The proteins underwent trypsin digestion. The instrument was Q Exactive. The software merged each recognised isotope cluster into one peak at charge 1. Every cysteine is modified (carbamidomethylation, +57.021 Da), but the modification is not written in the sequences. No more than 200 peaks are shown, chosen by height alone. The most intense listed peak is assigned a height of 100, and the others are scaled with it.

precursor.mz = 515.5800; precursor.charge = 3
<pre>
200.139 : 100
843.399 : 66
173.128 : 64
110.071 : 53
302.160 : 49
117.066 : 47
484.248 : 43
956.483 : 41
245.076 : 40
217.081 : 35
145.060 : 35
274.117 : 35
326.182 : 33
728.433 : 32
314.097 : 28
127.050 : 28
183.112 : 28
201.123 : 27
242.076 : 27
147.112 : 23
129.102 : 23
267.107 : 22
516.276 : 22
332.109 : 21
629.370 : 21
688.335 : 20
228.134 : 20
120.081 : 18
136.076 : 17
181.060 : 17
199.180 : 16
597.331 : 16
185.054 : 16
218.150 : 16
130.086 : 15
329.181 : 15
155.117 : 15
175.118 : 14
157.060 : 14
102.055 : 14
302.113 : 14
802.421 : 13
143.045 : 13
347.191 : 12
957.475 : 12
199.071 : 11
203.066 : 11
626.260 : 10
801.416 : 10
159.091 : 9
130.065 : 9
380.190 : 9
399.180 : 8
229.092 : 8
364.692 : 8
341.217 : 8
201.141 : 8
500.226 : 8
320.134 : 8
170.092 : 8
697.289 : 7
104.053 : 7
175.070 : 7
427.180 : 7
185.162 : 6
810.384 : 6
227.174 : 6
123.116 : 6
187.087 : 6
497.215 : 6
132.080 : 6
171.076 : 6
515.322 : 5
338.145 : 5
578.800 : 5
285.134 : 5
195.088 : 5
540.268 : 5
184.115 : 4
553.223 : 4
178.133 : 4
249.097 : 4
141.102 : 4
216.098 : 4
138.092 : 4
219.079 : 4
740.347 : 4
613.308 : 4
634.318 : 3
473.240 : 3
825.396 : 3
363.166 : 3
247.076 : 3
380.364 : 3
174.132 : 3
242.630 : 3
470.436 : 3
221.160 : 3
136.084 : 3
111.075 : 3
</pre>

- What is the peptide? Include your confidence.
  1) GSDESLLDMLHEAK: confident

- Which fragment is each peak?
  y1 +K = 147.11, y2 +A = 218.15, y3 +E = 347.19, y4 +H = 484.25, y4++ = 242.63, y5 +L = 597.33, y6++ +M = 364.69, y7 +D = 843.40, y8 +L = 956.48, y10++ +SL = 578.80, b2 +GS = 145.06, y1-H2O = 129.10, y1-NH3 = 130.09, y2-H2O = 200.14, y2-NH3 = 201.12, y3-H2O = 329.18, y7-H2O = 825.40, y11-H2O++ = 634.32, b2-H2O = 127.05, b3-H2O = 242.08, a2 = 117.07, internal SDE-H2O = 314.10, internal HEA-H2O = 320.13, internal SDE = 332.11, internal HEA = 338.15, internal LHE = 380.19, internal LLDM = 473.24, internal DMLH = 497.22, imm E = 102.06, imm M = 104.05, imm H = 110.07, imm H iso1 = 111.08, y2-H2O iso1 = 201.14

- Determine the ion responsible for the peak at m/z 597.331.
  m/z 597.331 is due to y5, that is, the last 5 residues (LHEAK), charge 1+.

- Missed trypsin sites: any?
  Missed cleavages: none.

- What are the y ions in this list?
  y1, y2, y3, y4, y5, y6, y7, y8 and y10.

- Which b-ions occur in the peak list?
  b2.